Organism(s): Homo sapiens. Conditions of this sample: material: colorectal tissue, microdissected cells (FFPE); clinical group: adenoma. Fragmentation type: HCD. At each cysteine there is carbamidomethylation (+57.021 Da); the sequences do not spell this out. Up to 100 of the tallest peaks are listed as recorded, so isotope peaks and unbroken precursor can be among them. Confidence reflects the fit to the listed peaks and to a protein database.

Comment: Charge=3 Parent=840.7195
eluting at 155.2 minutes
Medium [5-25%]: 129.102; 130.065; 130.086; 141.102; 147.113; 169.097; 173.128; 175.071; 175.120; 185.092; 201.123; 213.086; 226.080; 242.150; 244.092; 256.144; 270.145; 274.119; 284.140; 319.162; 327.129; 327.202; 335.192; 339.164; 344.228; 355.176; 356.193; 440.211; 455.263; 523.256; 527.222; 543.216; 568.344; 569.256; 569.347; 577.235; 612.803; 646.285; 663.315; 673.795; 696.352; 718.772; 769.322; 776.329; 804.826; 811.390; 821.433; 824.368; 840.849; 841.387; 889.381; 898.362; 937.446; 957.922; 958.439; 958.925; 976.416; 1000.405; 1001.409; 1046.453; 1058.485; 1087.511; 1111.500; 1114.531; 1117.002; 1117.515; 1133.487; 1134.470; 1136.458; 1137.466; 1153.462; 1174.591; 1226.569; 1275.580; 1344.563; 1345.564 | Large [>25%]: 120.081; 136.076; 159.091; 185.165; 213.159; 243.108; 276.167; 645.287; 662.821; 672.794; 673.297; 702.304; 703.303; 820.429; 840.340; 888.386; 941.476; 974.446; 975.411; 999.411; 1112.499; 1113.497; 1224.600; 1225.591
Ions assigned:
| m/z | ion |
|---|---|
| 702.304 | y7 |
| 136.076 | imm(Y) |
| 645.287 | y6 |
| 159.091 | imm(W) |
| 888.386 | y8 |
| 975.411 | y9 |
| 1224.600 | b12 |
| 703.303 | y7 isotope |
| 120.081 | imm(F) |
| 1117.002 | y21++ |
| 976.416 | y9 isotope |
| 270.145 | b3-H2O |
| 1133.487 | y11 |
| 327.129 | internal PND |
| 889.381 | y8 isotope |
| 147.113 | y1 |
| 129.102 | y1-H2O |
| 1046.453 | y10 |
| 1111.500 | b11 |
| 319.162 | y3 |
| 612.803 | b12++ |
| 646.285 | y6 isotope |
| 130.086 | y1-NH3 |
| 957.922 | y18++ |
| 175.071 | b2 |
| 440.211 | b9-H2O++ |
Possible peptides:
#1 SSIGFNPGHVDIYSASWGPNDDGK (almost certain, 99%)
PTMs: none
Calculated monoisotopic mass: 2519.1353 Da
Mass error: +0.5 ppm
Explained intensity: 31%
Bonds covered: 13 of 23
Observed mass: 2519.137 Da